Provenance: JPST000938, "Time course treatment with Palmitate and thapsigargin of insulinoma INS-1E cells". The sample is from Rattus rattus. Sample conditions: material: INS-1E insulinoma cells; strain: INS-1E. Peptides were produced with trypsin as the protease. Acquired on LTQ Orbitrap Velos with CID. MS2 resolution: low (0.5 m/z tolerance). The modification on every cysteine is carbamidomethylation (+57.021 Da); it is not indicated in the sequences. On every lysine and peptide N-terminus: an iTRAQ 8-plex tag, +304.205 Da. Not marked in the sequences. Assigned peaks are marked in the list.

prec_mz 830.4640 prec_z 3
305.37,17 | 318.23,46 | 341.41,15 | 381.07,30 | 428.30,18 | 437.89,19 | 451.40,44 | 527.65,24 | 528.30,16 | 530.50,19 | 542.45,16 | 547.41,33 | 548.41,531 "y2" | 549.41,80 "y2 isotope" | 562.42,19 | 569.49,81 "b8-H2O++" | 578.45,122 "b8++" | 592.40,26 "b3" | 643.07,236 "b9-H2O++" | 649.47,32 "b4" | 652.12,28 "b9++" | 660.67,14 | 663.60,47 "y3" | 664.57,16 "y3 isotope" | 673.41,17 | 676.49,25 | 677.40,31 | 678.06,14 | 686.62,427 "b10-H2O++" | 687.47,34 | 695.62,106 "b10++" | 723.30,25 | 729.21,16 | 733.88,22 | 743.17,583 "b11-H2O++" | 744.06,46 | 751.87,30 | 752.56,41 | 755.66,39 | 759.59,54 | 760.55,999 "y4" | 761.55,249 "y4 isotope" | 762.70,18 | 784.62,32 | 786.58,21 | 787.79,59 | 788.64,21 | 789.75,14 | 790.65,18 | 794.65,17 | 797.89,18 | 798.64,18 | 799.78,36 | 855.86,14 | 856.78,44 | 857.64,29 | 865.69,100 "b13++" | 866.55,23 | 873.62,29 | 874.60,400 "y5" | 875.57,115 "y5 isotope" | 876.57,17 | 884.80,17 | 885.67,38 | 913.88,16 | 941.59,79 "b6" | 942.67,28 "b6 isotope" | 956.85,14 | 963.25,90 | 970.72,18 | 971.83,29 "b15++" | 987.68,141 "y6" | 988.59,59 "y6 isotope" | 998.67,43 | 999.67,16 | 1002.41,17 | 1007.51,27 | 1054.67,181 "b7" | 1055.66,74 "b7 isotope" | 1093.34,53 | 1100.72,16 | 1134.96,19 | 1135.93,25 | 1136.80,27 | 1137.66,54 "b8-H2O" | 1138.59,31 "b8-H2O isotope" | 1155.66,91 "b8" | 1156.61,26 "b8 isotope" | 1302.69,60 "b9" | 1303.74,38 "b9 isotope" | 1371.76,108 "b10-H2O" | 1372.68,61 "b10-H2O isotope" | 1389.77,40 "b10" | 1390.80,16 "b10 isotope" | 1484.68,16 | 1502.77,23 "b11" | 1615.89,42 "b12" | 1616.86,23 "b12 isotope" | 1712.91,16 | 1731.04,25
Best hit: SSLGYEITFSLLNPDPK
Match confidence: 99%
Could also be: none
Precursor error: +1.1 ppm
Share of listed intensity explained: 77%
Precursor neutral mass: 2488.370 Da